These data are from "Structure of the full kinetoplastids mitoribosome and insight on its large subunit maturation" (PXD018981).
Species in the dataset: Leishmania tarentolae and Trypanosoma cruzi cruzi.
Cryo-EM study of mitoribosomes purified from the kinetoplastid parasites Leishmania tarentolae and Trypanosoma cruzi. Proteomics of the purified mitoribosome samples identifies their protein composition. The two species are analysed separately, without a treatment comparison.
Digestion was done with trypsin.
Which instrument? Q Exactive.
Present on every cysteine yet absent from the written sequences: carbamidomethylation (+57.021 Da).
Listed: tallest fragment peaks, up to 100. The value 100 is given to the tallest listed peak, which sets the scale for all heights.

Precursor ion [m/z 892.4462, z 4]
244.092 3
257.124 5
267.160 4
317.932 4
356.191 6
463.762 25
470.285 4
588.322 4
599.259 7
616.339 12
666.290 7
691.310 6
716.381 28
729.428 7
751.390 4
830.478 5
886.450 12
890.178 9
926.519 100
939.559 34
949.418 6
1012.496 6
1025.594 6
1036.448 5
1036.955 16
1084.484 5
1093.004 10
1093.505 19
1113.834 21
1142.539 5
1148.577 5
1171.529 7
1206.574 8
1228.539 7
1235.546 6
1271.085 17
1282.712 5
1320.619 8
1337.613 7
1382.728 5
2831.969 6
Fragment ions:
588.32,y5
716.38,y7
926.52,y9
463.76,y9++
1025.59,y10
949.42,b9
1036.45,b10
691.31,b20+++
1093.00,b21++
1142.54,b22++
1206.57,b24++
1084.48,b21-NH3++
257.12,internal-GAQ
356.19,internal-VGAQ
1093.51,b21++ M+1
Best candidate: GKGGSMHMYSVKNNFFGGN(deam)GIVGAQVPIGAGLGWR at M+2 65%; else GKGGSMHMYSVKNN(deam)FFGGNGIVGAQVPIGAGLGWR at M+2 15%; else GKGGSMHMYSVKN(deam)NFFGGNGIVGAQVPIGAGLGWR at M+2 15%
Observed mass: 3565.756 Da (M+2 peak)